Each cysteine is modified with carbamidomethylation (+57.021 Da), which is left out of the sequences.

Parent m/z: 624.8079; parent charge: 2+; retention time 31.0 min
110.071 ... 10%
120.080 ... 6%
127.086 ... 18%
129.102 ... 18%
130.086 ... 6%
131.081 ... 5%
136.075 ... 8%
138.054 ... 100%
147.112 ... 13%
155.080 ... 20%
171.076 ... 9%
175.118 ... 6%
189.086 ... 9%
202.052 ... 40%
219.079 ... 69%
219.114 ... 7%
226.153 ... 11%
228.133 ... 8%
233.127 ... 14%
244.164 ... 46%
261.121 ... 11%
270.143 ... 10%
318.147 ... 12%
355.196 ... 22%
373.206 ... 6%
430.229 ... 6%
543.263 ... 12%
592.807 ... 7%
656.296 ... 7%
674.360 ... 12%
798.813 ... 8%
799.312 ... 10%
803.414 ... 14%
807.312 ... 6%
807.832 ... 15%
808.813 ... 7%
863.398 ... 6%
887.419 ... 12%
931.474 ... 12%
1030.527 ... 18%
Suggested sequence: AM[Oxidation]VQETSIEPK
How sure: 0.99
Competing matches: -
Elemental formula: C52H89N13O20S
Theoretical neutral mass: 1247.6068 Da
Precursor error: -4.4 ppm
Intensity explained: 45%
Cleavages seen: 7 of 10
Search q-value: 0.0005
Stretches of unproven order: A1-M2, T6-I8
Fragment ions: b2 (219.08), y2 (244.16), y3-H2O (355.20), b2-CH4SO (155.08), y9 (1030.53), y1-H2O (129.10), y7 (803.41), y1 (147.11), y8 (931.47), y6 (674.36), b3 (318.15), y2-H2O (226.15), p-CH4SO++ (592.81), y1-NH3 (130.09), y3 (373.21)

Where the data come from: Proteins were digested with trypsin. Tandem mass spectra were obtained on Q Exactive by means of HCD fragmentation.